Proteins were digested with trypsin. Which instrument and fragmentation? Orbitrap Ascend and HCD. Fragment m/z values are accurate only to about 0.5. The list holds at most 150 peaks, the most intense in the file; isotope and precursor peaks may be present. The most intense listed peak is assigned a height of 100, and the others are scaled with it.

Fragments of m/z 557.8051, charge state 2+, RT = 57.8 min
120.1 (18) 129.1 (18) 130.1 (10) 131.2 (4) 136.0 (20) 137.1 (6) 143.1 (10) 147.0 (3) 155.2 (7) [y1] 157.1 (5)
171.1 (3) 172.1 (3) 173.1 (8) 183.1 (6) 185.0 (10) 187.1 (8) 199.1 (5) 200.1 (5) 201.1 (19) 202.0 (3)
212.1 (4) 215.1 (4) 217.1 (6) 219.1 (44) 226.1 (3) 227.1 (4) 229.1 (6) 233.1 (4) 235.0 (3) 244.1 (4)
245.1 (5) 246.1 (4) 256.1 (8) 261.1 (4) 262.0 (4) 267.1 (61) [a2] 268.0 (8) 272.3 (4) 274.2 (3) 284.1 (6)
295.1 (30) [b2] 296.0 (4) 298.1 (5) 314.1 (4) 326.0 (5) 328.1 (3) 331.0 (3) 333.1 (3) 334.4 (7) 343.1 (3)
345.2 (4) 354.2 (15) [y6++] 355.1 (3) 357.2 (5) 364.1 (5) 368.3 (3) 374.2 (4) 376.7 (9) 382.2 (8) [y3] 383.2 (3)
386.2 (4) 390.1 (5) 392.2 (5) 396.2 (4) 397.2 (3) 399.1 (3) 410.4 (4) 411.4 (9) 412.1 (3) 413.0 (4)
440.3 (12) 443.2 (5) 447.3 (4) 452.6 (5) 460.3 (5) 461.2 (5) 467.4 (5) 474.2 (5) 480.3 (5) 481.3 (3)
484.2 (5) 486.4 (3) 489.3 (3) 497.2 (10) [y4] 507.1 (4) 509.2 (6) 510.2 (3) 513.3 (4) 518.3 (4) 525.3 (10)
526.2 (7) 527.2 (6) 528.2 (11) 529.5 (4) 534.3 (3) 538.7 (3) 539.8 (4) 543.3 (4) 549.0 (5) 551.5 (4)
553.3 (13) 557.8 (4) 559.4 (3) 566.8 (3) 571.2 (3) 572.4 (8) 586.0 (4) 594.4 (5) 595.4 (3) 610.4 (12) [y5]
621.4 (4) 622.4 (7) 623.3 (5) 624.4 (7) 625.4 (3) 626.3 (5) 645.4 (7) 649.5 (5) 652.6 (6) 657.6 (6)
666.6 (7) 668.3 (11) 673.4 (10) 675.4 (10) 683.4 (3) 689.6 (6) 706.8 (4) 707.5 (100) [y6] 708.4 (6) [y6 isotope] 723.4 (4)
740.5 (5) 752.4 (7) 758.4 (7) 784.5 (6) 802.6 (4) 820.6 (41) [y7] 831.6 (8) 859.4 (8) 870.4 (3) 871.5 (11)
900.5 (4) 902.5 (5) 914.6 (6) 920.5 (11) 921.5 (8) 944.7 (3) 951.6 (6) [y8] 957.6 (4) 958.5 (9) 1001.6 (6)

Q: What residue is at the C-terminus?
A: The residue is lysine (K).

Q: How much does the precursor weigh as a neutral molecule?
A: 1113.596 Da, i.e. (m/z − 1.00728) × 2.

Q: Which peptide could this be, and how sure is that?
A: YMLPLDNLK(+8) 99%

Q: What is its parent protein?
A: Dynamin-2 (DNM2, P50570), residues 563 to 571; the same sequence is also encoded elsewhere (other genes: 1).

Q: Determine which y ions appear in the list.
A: y1, y3, y4, y5, y6, y7 and y8.

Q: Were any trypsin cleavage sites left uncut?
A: None.